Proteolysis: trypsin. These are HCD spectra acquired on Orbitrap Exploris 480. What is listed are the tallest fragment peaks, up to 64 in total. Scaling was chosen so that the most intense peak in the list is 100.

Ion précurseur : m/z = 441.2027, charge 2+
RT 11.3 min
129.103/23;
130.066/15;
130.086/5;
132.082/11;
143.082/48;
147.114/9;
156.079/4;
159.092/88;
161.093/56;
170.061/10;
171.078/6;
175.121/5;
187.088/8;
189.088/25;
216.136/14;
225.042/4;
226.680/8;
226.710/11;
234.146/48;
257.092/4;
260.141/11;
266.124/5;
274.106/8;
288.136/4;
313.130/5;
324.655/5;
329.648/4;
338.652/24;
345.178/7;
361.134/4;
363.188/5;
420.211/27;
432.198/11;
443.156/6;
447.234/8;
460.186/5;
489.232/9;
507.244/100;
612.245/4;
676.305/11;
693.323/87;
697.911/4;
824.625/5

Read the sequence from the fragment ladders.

Precursor m/z 441.2027 at 2+ works out to 880.391 Da neutral mass.

y-ion series, C-terminus onward, starting at 19.018 (water plus a proton):
y1 147.114: +128.096 = K
y2 234.146: +87.032 = S
y3 363.188: +129.042 = E
y4 420.211: +57.023 = G
y5 507.244: +87.033 = S
y6 693.323: +186.079 = W
Mass difference, last y ion to MH+: 188.08 = a gap that could be G + M, or S + T

These steps get as far as {188.08}WSGESK, leaving the gaps open.

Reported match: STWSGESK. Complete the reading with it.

The gap of 188.08 is ST, calculated 188.080.
Peptide mass: 880.393 Da (calculated).

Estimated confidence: very high
Annotation: [(147.114, "y1"), (234.146, "y2"), (363.188, "y3"), (420.211, "y4"), (507.244, "y5"), (693.323, "y6"), (189.088, "b2"), (129.103, "y1-H2O"), (130.086, "y1-NH3"), (216.136, "y2-H2O"), (345.178, "y3-H2O"), (489.232, "y5-H2O"), (338.652, "y6-NH3++"), (171.078, "b2-H2O"), (161.093, "a2"), (432.198, "p-H2O++"), (260.141, "TW-CO internal"), (274.106, "SGE internal"), (288.136, "TW internal"), (460.186, "WSGE internal"), (159.092, "imm W")]